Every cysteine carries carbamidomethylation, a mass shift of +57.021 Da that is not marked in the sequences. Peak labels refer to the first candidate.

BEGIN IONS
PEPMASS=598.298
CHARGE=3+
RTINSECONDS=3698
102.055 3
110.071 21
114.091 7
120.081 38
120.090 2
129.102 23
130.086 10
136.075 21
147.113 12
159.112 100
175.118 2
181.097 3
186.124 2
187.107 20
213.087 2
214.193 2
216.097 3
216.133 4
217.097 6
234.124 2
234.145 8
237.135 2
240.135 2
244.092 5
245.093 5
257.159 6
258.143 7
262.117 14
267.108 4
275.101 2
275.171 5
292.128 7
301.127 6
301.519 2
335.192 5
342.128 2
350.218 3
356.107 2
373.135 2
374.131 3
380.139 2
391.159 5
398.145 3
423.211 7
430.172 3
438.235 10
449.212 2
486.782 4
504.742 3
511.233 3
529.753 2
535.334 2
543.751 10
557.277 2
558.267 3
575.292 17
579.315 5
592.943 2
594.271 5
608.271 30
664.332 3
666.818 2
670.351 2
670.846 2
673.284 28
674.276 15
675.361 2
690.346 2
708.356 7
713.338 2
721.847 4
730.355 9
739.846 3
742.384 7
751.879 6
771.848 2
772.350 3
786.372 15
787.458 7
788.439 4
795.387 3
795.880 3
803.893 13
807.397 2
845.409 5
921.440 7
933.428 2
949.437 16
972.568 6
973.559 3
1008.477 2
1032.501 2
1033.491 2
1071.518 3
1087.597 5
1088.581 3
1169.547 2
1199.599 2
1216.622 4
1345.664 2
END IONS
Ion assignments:
102.055 → E immonium
110.071 → H immonium
120.081 → F immonium
129.102 → y1-H2O
130.086 → y1-NH3
136.075 → Y immonium
147.113 → y1
159.112 → a2
186.124 → internal GK
187.107 → b2
216.097 → internal NE-CO
234.124 → internal FN-CO
237.135 → internal VH
244.092 → internal NE
257.159 → y2-H2O
258.143 → y2-NH3
262.117 → internal FN
275.171 → y2
292.128 → internal YQ
301.127 → internal HY
350.218 → internal LVH
373.135 → internal NEE
391.159 → internal FNE
438.235 → y3
486.782 → y8^2+
558.267 → y4-NH3
575.292 → y4
664.332 → y11-H2O^2+
721.847 → y12-NH3^2+
730.355 → y12^2+
787.458 → y6
795.387 → y13-NH3^2+
803.893 → y13^2+
972.568 → y8
1087.597 → y9
1199.599 → y10-NH3
1216.622 → y10
1345.664 → y11
Potential peptides:
* SVFNEEDGKLVHYQK (prob. 99%)
Mods: none; Elemental formula: C80H121N21O26; Share of listed intensity explained: 58%; Specificity: one end was not made by the enzyme; Residues the ladder does not order: S1-V2, G8-K9, L10-V11

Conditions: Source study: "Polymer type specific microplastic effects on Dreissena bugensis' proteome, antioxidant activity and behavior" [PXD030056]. Source species: Dreissena rostriformis bugensis. The sample: material: digestive gland. The peptides come from proteins digested with trypsin. Mass spectrometer: Q Exactive HF-X.